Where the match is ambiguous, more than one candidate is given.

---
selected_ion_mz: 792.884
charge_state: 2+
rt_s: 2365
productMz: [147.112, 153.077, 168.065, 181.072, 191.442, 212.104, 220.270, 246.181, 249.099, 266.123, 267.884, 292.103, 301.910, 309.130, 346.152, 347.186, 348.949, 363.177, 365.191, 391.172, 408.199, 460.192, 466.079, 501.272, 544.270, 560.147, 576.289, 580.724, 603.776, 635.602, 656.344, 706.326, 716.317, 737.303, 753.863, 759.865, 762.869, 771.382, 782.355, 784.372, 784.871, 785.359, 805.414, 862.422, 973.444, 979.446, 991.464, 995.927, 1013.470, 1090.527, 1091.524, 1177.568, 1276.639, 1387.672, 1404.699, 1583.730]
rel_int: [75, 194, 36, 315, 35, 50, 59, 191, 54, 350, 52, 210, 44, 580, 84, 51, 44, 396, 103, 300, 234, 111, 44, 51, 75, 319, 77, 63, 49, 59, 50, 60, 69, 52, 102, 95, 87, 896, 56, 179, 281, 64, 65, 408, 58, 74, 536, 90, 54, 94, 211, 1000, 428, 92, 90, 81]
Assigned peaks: 147.112: y1 +K, 246.181: y2 +V, 805.414: y7, 862.422: y8 +G, 991.464: y9 +E, 1090.527: y10 +V, 1177.568: y11 +S, 1276.639: y12 +V, 1404.699: y13 +Q, 181.072: b1 +[Carbamyl]-H, 309.130: b2 +Q, 408.199: b3 +V, 973.444: y9-H2O, 1387.672: y13-NH3, 292.103: b2-NH3, 391.172: b3-NH3, 576.289: b5-H2O, 603.776: b11-H2O^2, 153.077: a1, 784.372: p-NH3^2, 784.871: p-NH3^2 isotope
Candidate peptides:
#1 [Carbamyl]-HQVSVEGTNQTDVK | 99%
Modified residues: carbamylation on the N-terminus; Protein match: Mediator of DNA damage checkpoint protein 1 (MDC1, Q14676); Protein positions: 541-554; Species: Homo sapiens; Observed mass: 1583.753 Da; Order taken from the database: T8-D12

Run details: Sample organism: Homo sapiens. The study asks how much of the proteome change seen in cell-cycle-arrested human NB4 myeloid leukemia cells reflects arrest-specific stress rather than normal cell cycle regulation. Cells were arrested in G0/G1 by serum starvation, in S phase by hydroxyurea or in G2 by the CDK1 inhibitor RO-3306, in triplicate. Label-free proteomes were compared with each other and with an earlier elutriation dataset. Conditions of this sample: strain: NB4; material: cells; medium: RPMI-1640; method: label-free nanoLC-MS/MS, Q Exactive, Top10 HCD. Proteins were cut into peptides with trypsin. Fragment ions were generated by HCD.